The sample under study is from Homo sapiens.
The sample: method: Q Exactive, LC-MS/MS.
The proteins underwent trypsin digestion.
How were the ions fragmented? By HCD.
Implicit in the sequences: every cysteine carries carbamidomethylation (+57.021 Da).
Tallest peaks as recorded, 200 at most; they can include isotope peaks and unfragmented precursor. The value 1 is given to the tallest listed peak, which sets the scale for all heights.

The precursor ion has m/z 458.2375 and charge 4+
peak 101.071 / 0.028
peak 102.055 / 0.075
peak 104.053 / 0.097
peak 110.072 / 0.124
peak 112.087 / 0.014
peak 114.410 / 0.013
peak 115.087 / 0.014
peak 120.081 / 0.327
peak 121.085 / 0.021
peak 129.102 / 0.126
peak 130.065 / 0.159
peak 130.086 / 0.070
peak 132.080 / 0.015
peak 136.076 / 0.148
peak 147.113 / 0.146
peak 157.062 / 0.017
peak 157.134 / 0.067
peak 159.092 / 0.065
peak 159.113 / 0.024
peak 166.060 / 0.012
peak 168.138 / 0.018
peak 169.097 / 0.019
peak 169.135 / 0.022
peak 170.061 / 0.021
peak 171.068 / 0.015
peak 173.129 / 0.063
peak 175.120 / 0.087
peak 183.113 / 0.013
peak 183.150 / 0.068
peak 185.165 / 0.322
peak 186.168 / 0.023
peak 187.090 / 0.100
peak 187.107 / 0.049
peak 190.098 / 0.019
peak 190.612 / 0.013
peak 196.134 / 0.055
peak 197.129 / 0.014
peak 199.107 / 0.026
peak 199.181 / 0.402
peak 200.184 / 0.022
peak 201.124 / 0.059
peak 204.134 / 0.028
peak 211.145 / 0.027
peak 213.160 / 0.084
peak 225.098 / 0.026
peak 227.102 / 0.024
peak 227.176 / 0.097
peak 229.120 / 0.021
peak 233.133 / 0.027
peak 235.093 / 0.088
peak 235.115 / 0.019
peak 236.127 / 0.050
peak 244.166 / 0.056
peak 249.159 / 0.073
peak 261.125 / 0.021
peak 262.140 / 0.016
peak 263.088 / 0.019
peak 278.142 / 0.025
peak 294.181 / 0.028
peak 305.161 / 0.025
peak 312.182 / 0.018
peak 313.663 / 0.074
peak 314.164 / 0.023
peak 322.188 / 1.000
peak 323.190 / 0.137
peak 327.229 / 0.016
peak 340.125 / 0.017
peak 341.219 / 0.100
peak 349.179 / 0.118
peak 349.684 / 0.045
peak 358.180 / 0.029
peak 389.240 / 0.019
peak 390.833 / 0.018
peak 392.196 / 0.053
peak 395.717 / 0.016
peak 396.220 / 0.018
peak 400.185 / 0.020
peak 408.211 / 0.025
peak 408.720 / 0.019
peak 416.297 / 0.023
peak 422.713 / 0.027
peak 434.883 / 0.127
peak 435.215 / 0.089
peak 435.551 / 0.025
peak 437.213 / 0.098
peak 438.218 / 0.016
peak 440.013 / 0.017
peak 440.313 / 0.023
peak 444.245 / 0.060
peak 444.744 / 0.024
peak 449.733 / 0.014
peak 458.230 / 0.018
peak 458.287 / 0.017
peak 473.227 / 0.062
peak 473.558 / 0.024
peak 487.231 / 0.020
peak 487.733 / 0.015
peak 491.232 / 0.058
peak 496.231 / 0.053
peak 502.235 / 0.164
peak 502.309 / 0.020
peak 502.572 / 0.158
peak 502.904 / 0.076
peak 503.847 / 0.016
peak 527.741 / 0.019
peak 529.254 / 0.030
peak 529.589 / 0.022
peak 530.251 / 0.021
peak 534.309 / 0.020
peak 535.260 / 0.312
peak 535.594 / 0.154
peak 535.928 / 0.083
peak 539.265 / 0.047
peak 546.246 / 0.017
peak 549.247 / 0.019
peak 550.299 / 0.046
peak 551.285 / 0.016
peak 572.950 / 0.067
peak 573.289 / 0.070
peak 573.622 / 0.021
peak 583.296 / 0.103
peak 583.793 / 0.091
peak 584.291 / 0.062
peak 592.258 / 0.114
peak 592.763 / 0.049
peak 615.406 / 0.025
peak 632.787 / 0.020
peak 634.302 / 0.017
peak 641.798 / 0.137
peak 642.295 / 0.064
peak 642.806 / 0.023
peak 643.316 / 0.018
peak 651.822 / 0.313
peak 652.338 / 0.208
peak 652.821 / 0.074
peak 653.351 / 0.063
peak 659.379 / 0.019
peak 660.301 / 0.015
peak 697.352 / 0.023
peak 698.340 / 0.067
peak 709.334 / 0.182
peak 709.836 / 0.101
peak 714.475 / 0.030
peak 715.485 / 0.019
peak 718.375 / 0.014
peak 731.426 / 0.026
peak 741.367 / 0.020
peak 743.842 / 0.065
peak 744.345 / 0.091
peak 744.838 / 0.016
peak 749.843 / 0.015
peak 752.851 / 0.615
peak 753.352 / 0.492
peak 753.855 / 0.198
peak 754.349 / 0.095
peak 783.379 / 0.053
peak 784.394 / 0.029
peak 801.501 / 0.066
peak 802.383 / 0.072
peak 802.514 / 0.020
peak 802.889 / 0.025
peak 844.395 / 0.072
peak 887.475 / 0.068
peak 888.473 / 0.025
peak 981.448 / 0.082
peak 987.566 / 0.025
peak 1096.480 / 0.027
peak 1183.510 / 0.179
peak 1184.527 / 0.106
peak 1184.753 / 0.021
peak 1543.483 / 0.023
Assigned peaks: imm(E) = 102.055; imm(H) = 110.072; imm(R-17) = 112.087; imm(F) = 120.081; imm(F) isotope = 121.085; imm(W) = 159.092; int(VS-28) = 159.113; int(VS-18) = 169.097; y1 = 175.120; int(LV-28) = 185.165; int(LV-28) isotope = 186.168; int(VS) = 187.107; a2 = 199.181; a2 isotope = 200.184; int(LD-28) = 201.124; int(LV) = 213.160; int(HS) = 225.098; b2 = 227.176; int(LD) = 229.120; y2-17 = 305.161; y2 = 322.188; y2 isotope = 323.190; int(SDH) = 340.125; y10^3 = 434.883; y10^3 isotope = 435.215; y10^3 2nd isotope = 435.551; y3 = 437.213; y3 isotope = 438.218; y11^3 = 473.227; y11^3 isotope = 473.558; y12^3 = 502.235; y12^3 isotope = 502.572; y12^3 2nd isotope = 502.904; int(REGW) = 529.254; y13^3 = 535.260; y13^3 isotope = 535.594; y13^3 2nd isotope = 535.928; b10-17^2 = 539.265; y4 = 550.299; y14^3 = 572.950; y14^3 isotope = 573.289; y14^3 2nd isotope = 573.622; y9^2 = 583.296; y9^2 isotope = 583.793; y9^2 2nd isotope = 584.291; y10^2 = 651.822; y11^2 = 709.334; y11^2 isotope = 709.836; y5-18 = 718.375; y12-18^2 = 743.842; y12-17^2 = 744.345; y12^2 = 752.851; y12^2 isotope = 753.352; y12^2 2nd isotope = 753.855; y13^2 = 802.383; y13^2 isotope = 802.889
Peptide: LLVSDHSREGWLDFR, probability 0.99
Elemental formula: C82H124N24O24 | Monoisotopic mass: 1828.9220 Da | Precursor error: -0.6 ppm | Protein match: Acyl-coenzyme A synthetase ACSM1, mitochondrial (ACSM1, Q08AH1) | Protein positions: 186-200 | Protein's organism: Homo sapiens | Precursor neutral mass: 1828.921 Da | Residues whose order the peaks leave open: S7-W11